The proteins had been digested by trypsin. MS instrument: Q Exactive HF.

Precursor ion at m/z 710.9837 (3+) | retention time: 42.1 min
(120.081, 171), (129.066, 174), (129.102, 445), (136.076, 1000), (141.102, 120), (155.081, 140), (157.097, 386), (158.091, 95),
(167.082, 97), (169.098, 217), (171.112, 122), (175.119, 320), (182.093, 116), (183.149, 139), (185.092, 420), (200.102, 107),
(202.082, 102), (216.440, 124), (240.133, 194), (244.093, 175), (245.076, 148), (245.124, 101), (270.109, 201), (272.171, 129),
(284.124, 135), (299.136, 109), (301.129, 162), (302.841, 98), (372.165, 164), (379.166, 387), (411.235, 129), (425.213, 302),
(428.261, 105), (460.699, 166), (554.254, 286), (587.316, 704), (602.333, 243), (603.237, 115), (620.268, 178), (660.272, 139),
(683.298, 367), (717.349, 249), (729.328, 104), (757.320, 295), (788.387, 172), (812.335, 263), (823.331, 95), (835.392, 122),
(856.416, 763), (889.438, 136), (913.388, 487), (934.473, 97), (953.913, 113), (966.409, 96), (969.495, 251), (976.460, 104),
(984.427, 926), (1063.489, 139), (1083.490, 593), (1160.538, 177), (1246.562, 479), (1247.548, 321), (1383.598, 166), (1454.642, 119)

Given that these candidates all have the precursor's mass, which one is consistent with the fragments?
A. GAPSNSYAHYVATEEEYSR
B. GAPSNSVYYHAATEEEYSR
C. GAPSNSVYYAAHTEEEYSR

A, peptide GAPSNSYAHYVATEEEYSR. The matched b and y ions number 12 for A, 8 for B and 7 for C.

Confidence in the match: near certain, 99%
Fragment assignments:
* 129.066 = b2
* 136.076 = imm Y
* 158.091 = y1-NH3
* 175.119 = y1
* 245.124 = y2-NH3
* 299.136 = int PSN
* 372.165 = int YAH
* 425.213 = y3
* 554.254 = y4
* 620.268 = int PSNSYA
* 660.272 = b7-NH3
* 683.298 = y5
* 812.335 = y6
* 913.388 = y7
* 966.409 = y8-H2O
* 984.427 = y8
* 1083.490 = y9
* 1246.562 = y10
* 1383.598 = y11
* 1454.642 = y12